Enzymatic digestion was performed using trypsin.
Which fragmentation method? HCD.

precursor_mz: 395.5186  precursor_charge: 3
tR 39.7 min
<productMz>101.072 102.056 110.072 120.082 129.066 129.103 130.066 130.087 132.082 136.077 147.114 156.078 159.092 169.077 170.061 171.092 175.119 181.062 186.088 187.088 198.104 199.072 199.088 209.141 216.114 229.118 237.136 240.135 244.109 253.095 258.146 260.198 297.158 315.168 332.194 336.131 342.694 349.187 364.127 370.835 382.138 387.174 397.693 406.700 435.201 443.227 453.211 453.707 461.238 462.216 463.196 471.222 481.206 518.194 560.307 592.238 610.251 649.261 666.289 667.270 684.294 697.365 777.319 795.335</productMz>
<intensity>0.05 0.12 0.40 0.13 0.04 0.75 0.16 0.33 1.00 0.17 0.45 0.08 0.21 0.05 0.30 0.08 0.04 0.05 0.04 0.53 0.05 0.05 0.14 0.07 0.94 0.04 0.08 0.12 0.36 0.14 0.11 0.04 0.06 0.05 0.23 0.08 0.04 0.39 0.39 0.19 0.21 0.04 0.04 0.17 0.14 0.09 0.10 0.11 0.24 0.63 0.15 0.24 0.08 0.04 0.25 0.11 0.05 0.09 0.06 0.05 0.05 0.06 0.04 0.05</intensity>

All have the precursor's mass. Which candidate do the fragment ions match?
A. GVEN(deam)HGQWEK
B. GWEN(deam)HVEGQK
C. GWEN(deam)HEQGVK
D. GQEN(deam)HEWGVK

Option B. The b and y ion matches total 1 for A, 9 for B, 7 for C and 2 for D.

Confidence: firm, 99%
Ion assignments: 147.114 = y1, 332.194 = y3, 461.238 = y4, 560.307 = y5, 697.365 = y6, 349.187 = y6^2, 406.700 = y7^2, 471.222 = y8^2, 244.109 = b2, 129.103 = y1-H2O, 130.087 = y1-NH3, 258.146 = y2-NH3, 315.168 = y3-NH3, 443.227 = y4-H2O, 397.693 = y7-H2O^2, 462.216 = y8-H2O^2, 216.114 = a2, 186.088 = GQ internal, 209.141 = HV-CO internal, 229.118 = VE internal, 237.136 = HV internal, 253.095 = N(deam)H internal, 364.127 = EN(deam)H-H2O internal, 382.138 = EN(deam)H internal, 481.206 = EN(deam)HV internal, 101.072 = imm. Q, 102.056 = imm. E, 110.072 = imm. H, 159.092 = imm. W